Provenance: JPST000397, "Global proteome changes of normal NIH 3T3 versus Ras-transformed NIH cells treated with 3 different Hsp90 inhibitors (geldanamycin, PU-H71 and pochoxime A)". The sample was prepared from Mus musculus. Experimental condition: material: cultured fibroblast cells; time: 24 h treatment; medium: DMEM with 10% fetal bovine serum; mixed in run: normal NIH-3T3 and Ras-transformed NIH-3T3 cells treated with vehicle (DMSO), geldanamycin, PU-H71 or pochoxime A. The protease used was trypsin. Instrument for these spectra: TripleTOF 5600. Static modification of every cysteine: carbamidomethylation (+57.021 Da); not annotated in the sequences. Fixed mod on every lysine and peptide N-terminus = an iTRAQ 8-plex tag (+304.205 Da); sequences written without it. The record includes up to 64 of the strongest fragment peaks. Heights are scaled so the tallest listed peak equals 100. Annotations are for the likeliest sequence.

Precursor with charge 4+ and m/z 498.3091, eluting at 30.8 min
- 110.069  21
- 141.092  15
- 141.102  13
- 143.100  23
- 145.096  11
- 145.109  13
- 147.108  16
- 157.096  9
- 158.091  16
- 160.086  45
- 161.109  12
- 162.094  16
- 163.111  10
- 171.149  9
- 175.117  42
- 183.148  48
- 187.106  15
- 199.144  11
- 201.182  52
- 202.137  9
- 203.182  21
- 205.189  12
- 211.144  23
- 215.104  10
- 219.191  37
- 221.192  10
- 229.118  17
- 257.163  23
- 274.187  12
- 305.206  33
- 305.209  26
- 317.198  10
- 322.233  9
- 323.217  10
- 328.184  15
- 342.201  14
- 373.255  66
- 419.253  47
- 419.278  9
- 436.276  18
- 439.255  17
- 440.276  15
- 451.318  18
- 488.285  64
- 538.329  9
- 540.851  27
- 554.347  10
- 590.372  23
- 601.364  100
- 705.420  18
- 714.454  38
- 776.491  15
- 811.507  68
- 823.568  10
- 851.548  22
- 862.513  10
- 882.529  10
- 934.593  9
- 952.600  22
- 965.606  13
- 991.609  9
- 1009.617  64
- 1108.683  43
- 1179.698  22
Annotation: 157.096 -> internal-GV | 158.091 -> y(1)-NH3 | 171.149 -> internal-VV-CO | 175.117 -> y(1) | 183.148 -> internal-PI-CO | 187.106 -> internal-DV-CO | 199.144 -> internal-VV | 211.144 -> internal-PI | 215.104 -> internal-DV | 229.118 -> internal-ID | 257.163 -> y(2)-NH3 | 274.187 -> y(2) | 305.209 -> cleaved tag | 328.184 -> internal-IDV | 342.201 -> internal-IID | 373.255 -> y(3) | 419.253 -> b(1) | 439.255 -> internal-PIID | 488.285 -> y(4) | 590.372 -> b(6)++ | 601.364 -> y(5) | 714.454 -> y(6) | 811.507 -> y(7) | 823.568 -> a(2) | 851.548 -> b(2) | 882.529 -> y(8) | 934.593 -> b(3)-H2O | 952.600 -> b(3) | 991.609 -> b(4)-H2O | 1009.617 -> b(4) | 1108.683 -> b(5)
Candidates, best first:
- NKTGVAPIIDVVR (confidence 0.99)
Chemical formula: C75[13C]14H156N24[15N]2O24
Calculated monoisotopic mass: 1989.2196 Da
Precursor error: -6.2 ppm
Intensity explained: 61%
Cleavages seen: 12 of 12
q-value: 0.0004
From protein: Large ribosomal subunit protein uL15 (Rpl27a, P14115)
Taxon: Mus musculus